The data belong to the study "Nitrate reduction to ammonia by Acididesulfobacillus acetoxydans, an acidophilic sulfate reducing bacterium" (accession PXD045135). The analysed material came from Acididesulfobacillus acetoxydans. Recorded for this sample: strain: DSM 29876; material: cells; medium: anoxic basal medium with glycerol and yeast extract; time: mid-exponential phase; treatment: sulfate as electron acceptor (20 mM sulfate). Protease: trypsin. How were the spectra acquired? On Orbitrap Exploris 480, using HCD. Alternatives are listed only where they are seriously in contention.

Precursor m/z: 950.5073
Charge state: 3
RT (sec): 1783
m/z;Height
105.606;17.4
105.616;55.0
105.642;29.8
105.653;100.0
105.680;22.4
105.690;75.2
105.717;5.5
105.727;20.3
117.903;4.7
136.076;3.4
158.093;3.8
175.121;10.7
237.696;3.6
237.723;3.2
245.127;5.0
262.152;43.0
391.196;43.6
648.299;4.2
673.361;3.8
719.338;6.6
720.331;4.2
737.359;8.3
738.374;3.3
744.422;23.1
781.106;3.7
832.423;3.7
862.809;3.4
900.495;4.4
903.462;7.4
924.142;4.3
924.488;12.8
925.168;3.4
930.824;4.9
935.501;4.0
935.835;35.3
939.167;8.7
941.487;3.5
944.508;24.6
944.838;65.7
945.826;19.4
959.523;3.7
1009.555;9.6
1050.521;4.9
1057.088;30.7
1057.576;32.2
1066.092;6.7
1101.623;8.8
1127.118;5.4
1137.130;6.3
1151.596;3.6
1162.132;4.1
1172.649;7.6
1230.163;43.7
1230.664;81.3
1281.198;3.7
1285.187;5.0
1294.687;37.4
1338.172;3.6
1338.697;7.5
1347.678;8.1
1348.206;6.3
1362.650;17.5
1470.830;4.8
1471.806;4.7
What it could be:
1) YTGSTARPVLATIRPNTFAIAAADESR, probability 90%
Modifications: none
Monoisotopic mass: 2848.4832 Da
Bond coverage: 13 of 26
From protein: Electron transfer flavoprotein subunit alpha (DEACI_0460, A0A8S0WVS4)
Residues: 146-172
Taxon: Acididesulfobacillus acetoxydans
Termini: one end was not made by the enzyme
Residues whose order the peaks leave open: Y1-R7, P8-R14, P15-N16
Fragment matches:
136.076: Imm-Y
158.093: y1-NH3
175.121: y1
245.127: y2-NH3
262.152: y2
391.196: y3
648.299: y6
719.338: y7
720.331: b7-NH3
737.359: b7
744.422: b14 2+
832.423: y8
900.495: b17 2+
903.462: y9
944.508: parent-H2O 3+
944.838: parent-NH3 3+
1009.555: b19 2+
1050.521: y10
1057.088: y20 2+
1057.576: b20-NH3 2+
1066.092: b20 2+
1101.623: b21 2+
1137.130: b22 2+
1151.596: y11
1162.132: y22-NH3 2+
1172.649: b23 2+
1230.163: b24 2+
1230.664: b24 2+ 13C
1294.687: b25 2+
1338.172: b26 2+
1362.650: y13
1470.830: b14-NH3